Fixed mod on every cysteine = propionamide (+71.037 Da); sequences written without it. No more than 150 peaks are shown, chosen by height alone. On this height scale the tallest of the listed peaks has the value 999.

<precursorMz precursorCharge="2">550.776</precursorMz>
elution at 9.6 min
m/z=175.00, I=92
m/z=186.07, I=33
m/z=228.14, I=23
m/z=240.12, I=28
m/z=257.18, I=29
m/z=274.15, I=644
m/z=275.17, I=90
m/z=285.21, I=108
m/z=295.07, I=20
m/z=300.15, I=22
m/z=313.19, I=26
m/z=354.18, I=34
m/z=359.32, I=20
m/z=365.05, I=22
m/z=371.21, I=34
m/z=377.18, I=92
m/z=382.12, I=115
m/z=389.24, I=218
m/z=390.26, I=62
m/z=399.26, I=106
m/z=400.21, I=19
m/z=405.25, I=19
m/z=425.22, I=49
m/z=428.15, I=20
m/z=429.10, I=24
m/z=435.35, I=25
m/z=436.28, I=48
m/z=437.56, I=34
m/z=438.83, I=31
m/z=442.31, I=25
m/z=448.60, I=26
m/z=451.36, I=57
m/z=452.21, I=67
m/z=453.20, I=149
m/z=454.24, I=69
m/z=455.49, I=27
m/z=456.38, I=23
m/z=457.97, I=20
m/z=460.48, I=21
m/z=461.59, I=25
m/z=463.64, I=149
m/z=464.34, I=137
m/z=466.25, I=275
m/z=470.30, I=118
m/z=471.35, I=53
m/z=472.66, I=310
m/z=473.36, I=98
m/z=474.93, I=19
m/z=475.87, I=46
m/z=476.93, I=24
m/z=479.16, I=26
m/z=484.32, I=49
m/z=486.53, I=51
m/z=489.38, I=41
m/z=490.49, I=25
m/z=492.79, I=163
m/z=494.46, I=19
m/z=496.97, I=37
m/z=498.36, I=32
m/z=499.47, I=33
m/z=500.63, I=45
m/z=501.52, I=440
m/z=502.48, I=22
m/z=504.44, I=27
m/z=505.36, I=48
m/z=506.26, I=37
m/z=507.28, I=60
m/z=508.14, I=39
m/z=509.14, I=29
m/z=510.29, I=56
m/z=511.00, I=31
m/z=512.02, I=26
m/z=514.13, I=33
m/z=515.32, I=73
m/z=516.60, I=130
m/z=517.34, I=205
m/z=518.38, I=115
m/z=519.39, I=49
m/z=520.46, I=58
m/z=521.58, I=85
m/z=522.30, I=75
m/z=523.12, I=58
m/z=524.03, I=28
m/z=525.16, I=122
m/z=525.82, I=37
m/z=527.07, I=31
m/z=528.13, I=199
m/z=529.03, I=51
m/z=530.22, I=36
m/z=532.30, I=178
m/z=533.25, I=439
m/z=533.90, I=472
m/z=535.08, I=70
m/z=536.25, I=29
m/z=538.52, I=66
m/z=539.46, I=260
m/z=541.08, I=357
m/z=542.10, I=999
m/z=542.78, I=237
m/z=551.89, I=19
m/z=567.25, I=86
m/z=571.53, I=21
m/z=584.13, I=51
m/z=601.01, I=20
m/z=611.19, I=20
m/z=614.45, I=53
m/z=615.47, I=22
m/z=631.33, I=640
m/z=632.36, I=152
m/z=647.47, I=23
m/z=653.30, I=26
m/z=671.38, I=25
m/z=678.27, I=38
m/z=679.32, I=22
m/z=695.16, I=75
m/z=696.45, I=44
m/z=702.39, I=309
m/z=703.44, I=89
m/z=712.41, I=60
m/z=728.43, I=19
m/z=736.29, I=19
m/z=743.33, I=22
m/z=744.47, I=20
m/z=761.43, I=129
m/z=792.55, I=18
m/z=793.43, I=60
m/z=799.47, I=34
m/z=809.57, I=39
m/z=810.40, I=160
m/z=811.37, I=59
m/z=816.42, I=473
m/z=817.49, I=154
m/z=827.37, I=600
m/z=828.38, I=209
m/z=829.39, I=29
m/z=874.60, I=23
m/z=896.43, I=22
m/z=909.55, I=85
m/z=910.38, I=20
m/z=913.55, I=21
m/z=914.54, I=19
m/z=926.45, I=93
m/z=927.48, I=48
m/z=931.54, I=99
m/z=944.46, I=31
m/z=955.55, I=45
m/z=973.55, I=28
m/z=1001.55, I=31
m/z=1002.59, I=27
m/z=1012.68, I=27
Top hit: VGQNANQDVR
Probability correct: 0.99
Could also be: -
Formula: C43H73N17O17; Calculated mass: 1099.5370 Da; Bond coverage: 9 of 9
Ions assigned:
175.00: y1
274.15: y2
285.21: b3
382.12: b4-NH3
389.24: y3
390.26: y3+i
399.26: b4
400.21: b4+i
452.21: b5-H2O
453.20: b5-NH3
470.30: b5
472.66: y8^2
501.52: y9^2
517.34: y4
542.10: parent-H2O^2
567.25: b6-NH3
631.33: y5
632.36: y5+i
702.39: y6
703.44: y6+i
712.41: b7
810.40: b8-NH3
811.37: b8-NH3+i
816.42: y7
817.49: y7+i
827.37: b8
828.38: b8+i
926.45: b9
944.46: y8
1001.55: y9

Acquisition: Conditions of this sample: run type: fraction series; organism: Methanosaeta and Candidatus Velamenicoccus archaeovorus (enrichment culture); material: cells; medium: methanogenic medium with limonene as carbon source; fraction: gel slice 10. The enzyme used for digestion was trypsin. Note that the data were acquired on LTQ Orbitrap Velos with CID fragmentation. The fragment scans are low resolution (about ±0.5 m/z).